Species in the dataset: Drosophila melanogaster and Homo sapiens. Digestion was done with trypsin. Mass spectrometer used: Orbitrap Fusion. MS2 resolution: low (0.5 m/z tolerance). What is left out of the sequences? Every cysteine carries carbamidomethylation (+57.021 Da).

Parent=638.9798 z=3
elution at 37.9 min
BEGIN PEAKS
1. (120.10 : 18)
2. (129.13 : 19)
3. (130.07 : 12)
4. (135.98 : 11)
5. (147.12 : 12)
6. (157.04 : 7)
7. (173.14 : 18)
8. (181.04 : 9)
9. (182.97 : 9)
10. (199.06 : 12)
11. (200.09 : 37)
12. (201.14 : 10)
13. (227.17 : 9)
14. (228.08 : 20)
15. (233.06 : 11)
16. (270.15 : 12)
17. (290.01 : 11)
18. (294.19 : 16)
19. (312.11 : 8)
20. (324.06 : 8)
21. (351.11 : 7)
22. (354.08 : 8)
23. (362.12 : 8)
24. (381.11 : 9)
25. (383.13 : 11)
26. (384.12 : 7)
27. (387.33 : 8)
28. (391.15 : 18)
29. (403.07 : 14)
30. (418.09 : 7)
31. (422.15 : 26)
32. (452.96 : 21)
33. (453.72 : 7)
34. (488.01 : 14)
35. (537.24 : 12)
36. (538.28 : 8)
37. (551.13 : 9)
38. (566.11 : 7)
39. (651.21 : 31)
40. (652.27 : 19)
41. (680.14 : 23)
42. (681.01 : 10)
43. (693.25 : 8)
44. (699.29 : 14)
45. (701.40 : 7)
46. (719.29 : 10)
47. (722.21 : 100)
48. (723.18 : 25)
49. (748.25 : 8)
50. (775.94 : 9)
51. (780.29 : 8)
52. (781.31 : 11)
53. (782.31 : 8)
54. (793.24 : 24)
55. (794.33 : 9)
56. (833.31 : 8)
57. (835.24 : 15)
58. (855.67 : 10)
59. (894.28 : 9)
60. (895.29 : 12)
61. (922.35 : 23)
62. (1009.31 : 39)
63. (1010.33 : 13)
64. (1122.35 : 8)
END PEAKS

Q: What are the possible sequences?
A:
1. NLYCEILSSIANDAGFK (confident, 99%)

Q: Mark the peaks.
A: y(7) 722.21 | y(10) 1009.31 | a(2) 200.09 | y(6) 651.21 | y(4) 422.15 | y(7) iso1 723.18 | b(6) 793.24 | y(9) 922.35 | b(5) 680.14 | b(2) 228.08 | Imm-F 120.10 | b(3) 391.15 | y(2) 294.19 | y(8) 835.24 | y(10) iso1 1010.33 | y(1) 147.12 | y(5) 537.24 | Imm-Y 135.98 | b(5) iso1 681.01 | b(6) iso1 794.33 | b(4) 551.13 | y(11) 1122.35 | y(7)++ 362.12 | y(8)++ 418.09 | y(3) 351.11

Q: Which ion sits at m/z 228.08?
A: The peak at m/z 228.08 comes from b(2), that is, the first 2 residues (NL), charge 1+.

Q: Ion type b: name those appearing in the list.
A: b2, b3, b4, b5 and b6.